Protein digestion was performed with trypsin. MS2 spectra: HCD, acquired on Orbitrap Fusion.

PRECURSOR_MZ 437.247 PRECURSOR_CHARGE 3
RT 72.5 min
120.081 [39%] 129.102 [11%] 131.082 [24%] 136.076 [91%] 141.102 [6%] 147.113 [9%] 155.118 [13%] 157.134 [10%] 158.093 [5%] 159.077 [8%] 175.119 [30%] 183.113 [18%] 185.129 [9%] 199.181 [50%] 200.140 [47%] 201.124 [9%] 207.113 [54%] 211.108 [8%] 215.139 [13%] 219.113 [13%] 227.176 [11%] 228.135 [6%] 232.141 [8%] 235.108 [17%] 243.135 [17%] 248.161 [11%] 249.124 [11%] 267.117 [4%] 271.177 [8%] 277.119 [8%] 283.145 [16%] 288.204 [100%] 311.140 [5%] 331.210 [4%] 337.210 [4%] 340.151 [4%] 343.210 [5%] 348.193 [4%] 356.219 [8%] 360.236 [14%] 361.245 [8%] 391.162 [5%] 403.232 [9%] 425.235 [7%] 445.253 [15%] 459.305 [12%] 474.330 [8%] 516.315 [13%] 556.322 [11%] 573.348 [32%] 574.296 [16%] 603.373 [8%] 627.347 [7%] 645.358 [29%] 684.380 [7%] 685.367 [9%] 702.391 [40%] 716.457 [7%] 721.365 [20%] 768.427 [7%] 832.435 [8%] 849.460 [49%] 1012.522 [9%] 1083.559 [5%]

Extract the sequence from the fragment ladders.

Precursor m/z 437.247, charge 3+, neutral mass 1308.719 Da.

y ladder from the C-terminus, baseline water + proton = 19.018:
y1 147.113: +128.095 = K
y3 360.236: +213.123 = a gap that may be G + R, or N + V (this step gives no order)
y4 459.305: +99.069 = V
y5 573.348: +114.043 = N
y6 702.391: +129.043 = E
y7 849.460: +147.069 = F
y8 1012.522: +163.062 = Y
y9 1083.559: +71.037 = A
Step from the final y ion to the whole peptide (MH+): 226.17 = tentatively L/I + L/I

Together the steps give <226.17>AYFENV<213.123>K, with each open stretch written as its mass.

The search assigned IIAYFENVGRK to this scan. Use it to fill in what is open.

226.17 Da is II, whose residues add up to 226.168.
213.123 Da is GR, whose residues add up to 213.123.
Calculated mass 1308.719 Da; observed 1308.719 Da.

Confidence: 99%
Ions assigned: 147.113 [y_1], 360.236 [y_3], 459.305 [y_4], 573.348 [y_5], 702.391 [y_6], 849.460 [y_7], 425.235 [y_7^2+], 1012.522 [y_8], 1083.559 [y_9], 227.176 [b_2], 129.102 [y_1-18], 343.210 [y_3-17], 556.322 [y_5-17], 684.380 [y_6-18], 685.367 [y_6-17], 832.435 [y_7-17], 199.181 [a_2], 348.193 [internal IAY], 391.162 [internal FEN], 120.081 [imm(F)], 136.076 [imm(Y)]
Probably mixed in: SALEILTK/2 at m/z 437.77, with 159.077 [b_2], 248.161 [y_2], 361.245 [y_3], 474.330 [y_4], 603.373 [y_5], 716.457 [y_6]